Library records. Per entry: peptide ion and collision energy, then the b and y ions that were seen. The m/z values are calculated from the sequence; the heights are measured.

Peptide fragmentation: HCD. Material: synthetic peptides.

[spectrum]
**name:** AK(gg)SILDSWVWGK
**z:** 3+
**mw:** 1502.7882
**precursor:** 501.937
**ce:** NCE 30
147.113|130 (y1)
204.134|470 (y2)
245.145|30 (y4²⁺)
314.182|170 (b2)
338.184|80 (y5²⁺)
371.708|20 (b6²⁺)
381.700|50 (y6²⁺)
390.214|1000 (y3)
401.214|180 (b3)
489.282|940 (y4)
514.298|430 (b4)
627.382|170 (b5)
675.361|360 (y5)
742.409|150 (b6)
762.393|410 (y6)
829.441|190 (b7)
877.420|570 (y7)
990.504|130 (y8)
1015.521|60 (b8)

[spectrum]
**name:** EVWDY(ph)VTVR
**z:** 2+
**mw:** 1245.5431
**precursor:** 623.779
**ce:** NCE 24
175.119|40 (y1)
229.118|100 (b2)
274.187|40 (y2)
375.235|80 (y3)
415.198|10 (b3)
416.684|10 (y6²⁺)
474.303|80 (y4)
509.723|1000 (y7²⁺)
559.258|20 (y8²⁺)
717.333|120 (y5)
832.360|320 (y6)
1018.439|290 (y7)

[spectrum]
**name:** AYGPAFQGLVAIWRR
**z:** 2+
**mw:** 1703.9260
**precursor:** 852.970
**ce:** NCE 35
175.119|710 (y1)
235.108|160 (b2)
292.129|140 (b3)
331.220|40 (y2)
389.182|100 (b4)
460.219|120 (b5)
485.801|50 (y8²⁺)
517.299|100 (y3)
549.830|90 (y9²⁺)
607.287|100 (b6)
623.364|180 (y10²⁺)
630.383|50 (y4)
658.883|30 (y11²⁺)
701.421|100 (y5)
707.409|560 (y12²⁺)
735.346|50 (b7)
735.920|1000 (y13²⁺)
792.367|20 (b8)
800.489|80 (y6)
817.452|320 (y14²⁺)
905.452|50 (b9)
913.573|50 (y7)
970.594|180 (y8)
1004.520|30 (b10)
1075.557|30 (b11)
1098.653|150 (y9)
1245.721|80 (y10)
1316.759|40 (y11)
1413.811|20 (y12)
1470.833|50 (y13)
1530.822|110 (b14)

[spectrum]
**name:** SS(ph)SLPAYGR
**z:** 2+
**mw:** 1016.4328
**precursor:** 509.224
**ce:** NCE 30
232.140|20 (y2)
255.038|20 (b2)
282.150|190 (y5²⁺)
338.692|10 (y6²⁺)
342.070|20 (b3)
395.204|30 (y3)
466.241|50 (y4)
563.294|1000 (y5)
676.378|50 (y6)
763.410|40 (y7)

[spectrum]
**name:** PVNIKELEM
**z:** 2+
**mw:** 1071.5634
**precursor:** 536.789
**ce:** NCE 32
150.058|910 (y1)
197.128|1000 (b2)
279.101|120 (y2)
311.171|920 (b3)
341.200|70 (b6²⁺)
392.185|40 (y3)
397.742|130 (b7²⁺)
424.255|460 (b4)
462.263|130 (b8²⁺)
521.228|40 (y4)
552.350|80 (b5)
649.323|560 (y5)
681.393|280 (b6)
762.407|220 (y6)
794.477|300 (b7)
876.450|880 (y7)
923.520|240 (b8)
975.518|270 (y8)